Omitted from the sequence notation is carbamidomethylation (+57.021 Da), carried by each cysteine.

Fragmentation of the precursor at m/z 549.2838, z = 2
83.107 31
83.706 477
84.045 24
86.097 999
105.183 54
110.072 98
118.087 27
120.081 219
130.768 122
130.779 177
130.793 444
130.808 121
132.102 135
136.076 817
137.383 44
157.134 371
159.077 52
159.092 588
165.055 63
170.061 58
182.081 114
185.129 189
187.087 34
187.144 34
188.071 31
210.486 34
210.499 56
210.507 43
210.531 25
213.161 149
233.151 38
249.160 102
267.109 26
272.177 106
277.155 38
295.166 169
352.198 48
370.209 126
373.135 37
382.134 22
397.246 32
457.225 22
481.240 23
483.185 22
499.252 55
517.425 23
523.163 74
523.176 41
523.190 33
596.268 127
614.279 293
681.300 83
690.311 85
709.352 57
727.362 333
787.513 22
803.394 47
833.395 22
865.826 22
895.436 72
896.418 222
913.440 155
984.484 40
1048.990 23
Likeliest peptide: LAWLDEHTL
Estimated confidence: very high, 99%
Formula: C51H76N12O15
Theoretical neutral mass: 1096.5553 Da
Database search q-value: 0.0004
Precursor neutral mass: 1096.553 Da
Stretches of unproven order: none
Annotation: y1 at 132.102, y2 at 233.151, y3 at 370.209, y4 at 499.252, y5 at 614.279, y6 at 727.362, y7 at 913.440, y7^2 at 457.225, y8 at 984.484, b2 at 185.129, y3-H2O at 352.198, y4-H2O at 481.240, y5-H2O at 596.268, y6-H2O at 709.352, y7-H2O at 895.436, a2 at 157.134, internal EH at 267.109, internal DEH at 382.134, internal DEHT at 483.185, imm. E-H2O at 84.045, imm. L/I at 86.097, imm. H at 110.072, imm. W at 159.092

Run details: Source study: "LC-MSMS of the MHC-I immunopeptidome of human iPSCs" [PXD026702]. Species: Homo sapiens. Experimental condition: strain: Fibro-iPSC; material: cells; treatment: interferon gamma; dose: 40 ng/mL; time: 72 hours; extract: MHC class I immunoprecipitation (W6/32). Which protease was used? None; the peptides were measured undigested. Measurements were performed with Q Exactive HF as the instrument.